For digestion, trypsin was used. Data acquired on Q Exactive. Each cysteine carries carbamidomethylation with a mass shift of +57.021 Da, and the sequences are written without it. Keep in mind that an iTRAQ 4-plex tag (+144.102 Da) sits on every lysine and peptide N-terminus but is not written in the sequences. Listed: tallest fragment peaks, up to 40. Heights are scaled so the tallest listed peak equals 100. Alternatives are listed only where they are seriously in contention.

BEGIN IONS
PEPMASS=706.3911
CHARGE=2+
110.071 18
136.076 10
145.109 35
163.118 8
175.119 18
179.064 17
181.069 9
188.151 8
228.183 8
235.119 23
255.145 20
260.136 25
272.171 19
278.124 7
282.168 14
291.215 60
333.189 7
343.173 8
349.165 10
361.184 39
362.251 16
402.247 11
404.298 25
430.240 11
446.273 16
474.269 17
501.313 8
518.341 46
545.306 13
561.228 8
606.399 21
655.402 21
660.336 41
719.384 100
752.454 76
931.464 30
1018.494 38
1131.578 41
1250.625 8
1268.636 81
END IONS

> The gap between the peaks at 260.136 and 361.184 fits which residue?
The peaks are 101.048 apart, matching threonine (T) with residue mass 101.048.

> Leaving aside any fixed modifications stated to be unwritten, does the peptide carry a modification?
No, nothing to report.

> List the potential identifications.
DTIADPHNLK
Confidence in the match: 0.99

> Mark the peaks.
110.071 -> imm(H), 145.109 -> intact tag, 235.119 -> internal PH, 260.136 -> b1, 291.215 -> y1, 333.189 -> a2, 343.173 -> b2-H2O, 349.165 -> internal PHN, 361.184 -> b2, 404.298 -> y2, 446.273 -> a3, 474.269 -> b3, 501.313 -> y3-NH3, 518.341 -> y3, 545.306 -> b4, 655.402 -> y4, 660.336 -> b5, 752.454 -> y5

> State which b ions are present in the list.
b1, b2, b3, b4 and b5.